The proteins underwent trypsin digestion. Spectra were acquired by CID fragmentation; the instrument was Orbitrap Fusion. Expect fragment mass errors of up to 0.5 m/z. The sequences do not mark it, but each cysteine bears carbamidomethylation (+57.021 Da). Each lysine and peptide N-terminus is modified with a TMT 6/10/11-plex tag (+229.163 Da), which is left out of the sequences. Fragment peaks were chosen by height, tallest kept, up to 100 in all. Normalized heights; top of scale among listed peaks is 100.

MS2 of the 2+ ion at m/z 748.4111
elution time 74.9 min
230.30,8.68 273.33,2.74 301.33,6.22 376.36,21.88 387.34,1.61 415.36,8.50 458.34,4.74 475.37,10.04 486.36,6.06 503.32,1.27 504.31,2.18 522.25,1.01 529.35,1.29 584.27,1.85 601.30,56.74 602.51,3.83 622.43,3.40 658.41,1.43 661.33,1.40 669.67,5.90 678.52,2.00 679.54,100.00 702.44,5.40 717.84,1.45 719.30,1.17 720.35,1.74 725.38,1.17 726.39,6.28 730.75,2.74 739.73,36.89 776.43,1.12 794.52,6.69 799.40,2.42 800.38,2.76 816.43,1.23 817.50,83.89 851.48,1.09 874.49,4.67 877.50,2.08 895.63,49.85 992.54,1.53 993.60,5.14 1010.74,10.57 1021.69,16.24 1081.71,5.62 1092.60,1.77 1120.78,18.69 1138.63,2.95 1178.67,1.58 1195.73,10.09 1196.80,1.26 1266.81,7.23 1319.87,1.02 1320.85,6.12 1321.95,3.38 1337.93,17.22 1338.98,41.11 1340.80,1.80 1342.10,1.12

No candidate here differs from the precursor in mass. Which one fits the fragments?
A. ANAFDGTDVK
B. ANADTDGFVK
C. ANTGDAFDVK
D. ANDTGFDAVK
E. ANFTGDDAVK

It's B: ANADTDGFVK. The b and y ion matches total 10 for A, 18 for B, 8 for C, 9 for D and 11 for E.

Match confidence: 99%
Ions assigned: a(1) (273.33); b(1) (301.33); y(1) (376.36); a(2) (387.34); b(2) (415.36); y(2) (475.37); b(3) (486.36); b(4) (601.30); y(3) (622.43); y(4) (679.54); b(5) (702.44); prec-H2O++ (739.73); y(5) (794.52); b(6)-H2O (799.40); b(6)-NH3 (800.38); b(6) (817.50); b(7) (874.49); y(6)-H2O (877.50); y(6) (895.63); y(7) (1010.74); b(8) (1021.69); y(8) (1081.71); b(9) (1120.78); y(9) (1195.73); y(9) isotope (1196.80)